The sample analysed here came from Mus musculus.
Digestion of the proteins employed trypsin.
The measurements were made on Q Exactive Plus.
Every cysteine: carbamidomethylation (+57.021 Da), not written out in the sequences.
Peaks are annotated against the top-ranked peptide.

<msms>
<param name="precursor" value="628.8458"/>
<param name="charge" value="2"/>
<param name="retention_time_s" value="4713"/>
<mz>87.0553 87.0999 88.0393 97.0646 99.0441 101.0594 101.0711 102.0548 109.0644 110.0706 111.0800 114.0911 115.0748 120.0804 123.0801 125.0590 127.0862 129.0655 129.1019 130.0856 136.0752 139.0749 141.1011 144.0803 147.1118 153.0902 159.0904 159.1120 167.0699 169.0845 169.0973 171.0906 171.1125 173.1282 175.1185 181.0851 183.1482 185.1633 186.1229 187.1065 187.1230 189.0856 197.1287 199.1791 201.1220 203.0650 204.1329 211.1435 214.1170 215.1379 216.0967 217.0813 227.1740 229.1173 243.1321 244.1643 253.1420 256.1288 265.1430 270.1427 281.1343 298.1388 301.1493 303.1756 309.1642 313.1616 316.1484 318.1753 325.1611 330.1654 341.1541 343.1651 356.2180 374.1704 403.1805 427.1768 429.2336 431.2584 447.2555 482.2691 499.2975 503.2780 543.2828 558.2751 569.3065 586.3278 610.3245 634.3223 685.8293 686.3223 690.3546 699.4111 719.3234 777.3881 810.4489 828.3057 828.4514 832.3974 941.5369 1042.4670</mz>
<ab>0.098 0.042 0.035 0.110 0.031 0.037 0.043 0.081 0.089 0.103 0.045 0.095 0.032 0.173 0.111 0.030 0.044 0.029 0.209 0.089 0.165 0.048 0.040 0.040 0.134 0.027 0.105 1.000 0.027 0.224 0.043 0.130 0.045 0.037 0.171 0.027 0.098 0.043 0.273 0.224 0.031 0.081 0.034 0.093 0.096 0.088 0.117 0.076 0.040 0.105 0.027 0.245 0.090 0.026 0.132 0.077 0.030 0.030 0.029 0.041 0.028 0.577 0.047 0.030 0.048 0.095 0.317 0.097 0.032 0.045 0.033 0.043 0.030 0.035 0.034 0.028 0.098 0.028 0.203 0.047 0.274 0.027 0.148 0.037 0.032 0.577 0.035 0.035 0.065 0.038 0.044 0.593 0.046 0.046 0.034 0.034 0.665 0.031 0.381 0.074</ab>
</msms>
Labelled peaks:
ion	m/z
y1	175.12
y2	303.18
y4	499.30
y5	586.33
y6	699.41
y7	828.45
y8	941.54
b2	203.07
b3	316.15
b4	429.23
b5	558.28
y4-NH3	482.27
y5-NH3	569.31
y7-H2O	810.45
b3-H2O	298.14
a1	88.04
int(ELS)	330.17
int(LLE)	356.22
Imm-Q	101.07
Imm-E	102.05
Best match: DSLLELSPVQR
Confidence: confident
Runners-up: none
Mods: none
Molecular formula: C54H93N15O19
Calculated mass: 1255.6772 Da
Precursor error: -0.1 ppm
Intensity explained: 38%
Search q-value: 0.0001